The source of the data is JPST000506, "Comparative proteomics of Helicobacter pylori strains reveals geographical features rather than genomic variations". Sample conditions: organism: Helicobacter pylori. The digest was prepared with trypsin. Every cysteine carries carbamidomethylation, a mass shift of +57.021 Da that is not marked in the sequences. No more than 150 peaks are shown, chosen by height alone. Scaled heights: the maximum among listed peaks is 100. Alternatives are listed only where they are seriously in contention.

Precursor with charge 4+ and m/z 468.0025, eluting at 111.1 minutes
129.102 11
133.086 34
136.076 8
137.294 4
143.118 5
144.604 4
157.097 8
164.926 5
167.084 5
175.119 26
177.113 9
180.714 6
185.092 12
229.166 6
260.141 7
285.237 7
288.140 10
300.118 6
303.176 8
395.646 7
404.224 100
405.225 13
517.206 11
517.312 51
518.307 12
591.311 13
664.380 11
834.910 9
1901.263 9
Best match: PSDVSLHATLPSFITQR
Certainty: very high, 99%
Other candidates: none close
Modifications: none
Chemical formula: C83H133N23O26
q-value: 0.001
Order not shown by the fragments: V4-S12
Interpreted peaks: 175.119 y1, 303.176 y2, 404.224 y3, 517.312 y4, 664.380 y5, 591.311 y16³⁺, 185.092 b2, 300.118 b3, 167.084 b2-H2O, 157.097 a2, 405.225 y3 iso1